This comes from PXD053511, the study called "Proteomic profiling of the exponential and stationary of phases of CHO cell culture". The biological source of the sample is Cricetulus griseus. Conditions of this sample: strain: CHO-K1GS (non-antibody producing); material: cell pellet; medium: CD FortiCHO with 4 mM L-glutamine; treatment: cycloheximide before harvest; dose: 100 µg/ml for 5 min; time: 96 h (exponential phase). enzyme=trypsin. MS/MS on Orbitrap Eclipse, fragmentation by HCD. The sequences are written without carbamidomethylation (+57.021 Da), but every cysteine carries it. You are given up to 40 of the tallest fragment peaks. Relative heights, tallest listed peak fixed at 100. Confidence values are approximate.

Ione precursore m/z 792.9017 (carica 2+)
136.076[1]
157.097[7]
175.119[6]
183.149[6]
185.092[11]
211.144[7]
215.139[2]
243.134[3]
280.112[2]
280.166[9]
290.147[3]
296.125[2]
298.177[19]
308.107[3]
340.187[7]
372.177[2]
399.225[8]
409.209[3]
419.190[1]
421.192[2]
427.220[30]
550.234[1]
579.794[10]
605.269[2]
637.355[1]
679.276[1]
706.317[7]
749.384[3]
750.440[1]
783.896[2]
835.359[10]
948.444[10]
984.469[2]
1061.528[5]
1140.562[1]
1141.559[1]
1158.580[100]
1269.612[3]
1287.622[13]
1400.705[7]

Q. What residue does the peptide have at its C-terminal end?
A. R = arginine.

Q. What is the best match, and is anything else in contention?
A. {"SPLEPLLETWEDR": 0.99}

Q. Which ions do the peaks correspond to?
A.
157.097	a2
175.119	y1
183.149	int. PL-CO
185.092	b2
211.144	int. PL
215.139	int. LE-CO
243.134	int. LE
280.166	b3-H2O
290.147	y2
298.177	b3
340.187	int. PLE
399.225	a4
409.209	b4-H2O
419.190	y3
427.220	b4
579.794	y9²⁺
605.269	y4
637.355	b6
706.317	y5
749.384	y12²⁺
750.440	b7
783.896	parent-H2O²⁺
835.359	y6
948.444	y7
1061.528	y8
1140.562	y9-H2O
1141.559	y9-NH3
1158.580	y9
1269.612	y10-H2O
1287.622	y10
1400.705	y11

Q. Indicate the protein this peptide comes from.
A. Telomere-associated protein RIF1 (Rif1, A0A9J7G6T6), residues 7 to 19 (shared; other genes: 2).

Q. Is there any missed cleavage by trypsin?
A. No site was missed.

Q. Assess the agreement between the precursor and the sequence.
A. A theoretical m/z of 792.8988 puts the error at +3.6 ppm.

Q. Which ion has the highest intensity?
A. It is y9 at m/z 1158.580: the last 9 residues (PLLETWEDR), charge 1+.